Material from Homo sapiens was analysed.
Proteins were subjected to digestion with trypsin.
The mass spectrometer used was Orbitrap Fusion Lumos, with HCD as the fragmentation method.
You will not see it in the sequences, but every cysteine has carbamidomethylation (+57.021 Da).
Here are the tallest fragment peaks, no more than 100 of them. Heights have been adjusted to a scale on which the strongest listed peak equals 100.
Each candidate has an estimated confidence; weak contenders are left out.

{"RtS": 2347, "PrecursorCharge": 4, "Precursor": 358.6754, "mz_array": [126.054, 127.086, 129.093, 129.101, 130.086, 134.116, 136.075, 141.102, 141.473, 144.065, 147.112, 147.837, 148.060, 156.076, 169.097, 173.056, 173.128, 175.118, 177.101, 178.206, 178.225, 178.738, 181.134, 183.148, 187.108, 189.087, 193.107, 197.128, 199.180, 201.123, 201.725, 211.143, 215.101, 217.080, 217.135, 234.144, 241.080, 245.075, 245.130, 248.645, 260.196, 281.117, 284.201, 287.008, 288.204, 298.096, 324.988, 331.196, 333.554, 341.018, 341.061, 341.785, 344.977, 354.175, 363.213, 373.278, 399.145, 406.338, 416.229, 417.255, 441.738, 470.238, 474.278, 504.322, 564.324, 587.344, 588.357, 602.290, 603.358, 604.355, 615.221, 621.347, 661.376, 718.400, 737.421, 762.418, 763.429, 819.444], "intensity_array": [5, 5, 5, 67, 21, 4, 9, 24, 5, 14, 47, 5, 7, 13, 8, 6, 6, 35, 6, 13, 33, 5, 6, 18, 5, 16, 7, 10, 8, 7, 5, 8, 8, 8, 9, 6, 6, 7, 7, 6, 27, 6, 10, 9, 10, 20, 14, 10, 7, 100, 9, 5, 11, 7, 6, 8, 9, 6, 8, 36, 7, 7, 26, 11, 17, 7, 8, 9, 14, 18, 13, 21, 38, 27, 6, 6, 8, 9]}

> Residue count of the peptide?
Residues: 11.

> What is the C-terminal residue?
The residue is arginine (R).

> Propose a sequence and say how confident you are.
VDTCHTPFGK(+114.04)R
Probability: 0.99
Lower-ranked matches: none close

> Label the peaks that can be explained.
y2 417.255 | y1 175.118 | y5 718.400 | y3 474.278 | y4 621.347 | y6 819.444 | b2 215.101 | y7-NH3(2+) 470.238 | parent-H2O(4+) 354.175 | a2 187.108

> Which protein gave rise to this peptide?
DNA mismatch repair protein Msh6 (MSH6, P52701), residues 762 to 772.

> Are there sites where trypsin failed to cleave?
Zero missed sites.

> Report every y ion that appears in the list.
y1, y2, y3, y4, y5 and y6.

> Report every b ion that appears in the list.
b2.